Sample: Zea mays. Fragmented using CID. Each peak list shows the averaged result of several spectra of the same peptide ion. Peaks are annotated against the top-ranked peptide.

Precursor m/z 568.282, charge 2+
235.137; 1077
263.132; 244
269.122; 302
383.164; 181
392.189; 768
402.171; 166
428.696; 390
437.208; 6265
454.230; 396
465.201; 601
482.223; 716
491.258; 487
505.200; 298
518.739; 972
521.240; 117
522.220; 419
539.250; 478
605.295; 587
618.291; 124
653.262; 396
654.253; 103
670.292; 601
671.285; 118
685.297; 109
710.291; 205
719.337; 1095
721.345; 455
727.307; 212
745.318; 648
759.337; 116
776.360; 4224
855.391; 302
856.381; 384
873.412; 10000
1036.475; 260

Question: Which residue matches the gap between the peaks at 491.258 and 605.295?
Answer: Gap: 114.037 | Match: asparagine (N) | Residue mass: 114.043

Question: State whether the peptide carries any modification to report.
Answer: No.

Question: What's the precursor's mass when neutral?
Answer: (m/z − 1.00728) × 2 = 1134.549 Da.

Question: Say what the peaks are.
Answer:
mz,ion
392.189,y4
491.258,y5
605.295,y6
719.337,y7
776.360,y8
873.412,y9
437.208,y9++
1036.475,y10
518.739,y10++
263.132,b2
759.337,y8-NH3
856.381,y9-NH3
428.696,y9-NH3++
235.137,a2
269.122,int. PGN
383.164,int. PGNN
402.171,int. NVGM
482.223,int. PGNNV
539.250,int. PGNNVG

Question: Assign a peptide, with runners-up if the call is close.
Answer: VYPGNNVGMGK
ID confidence: 99%
Other contenders: n/a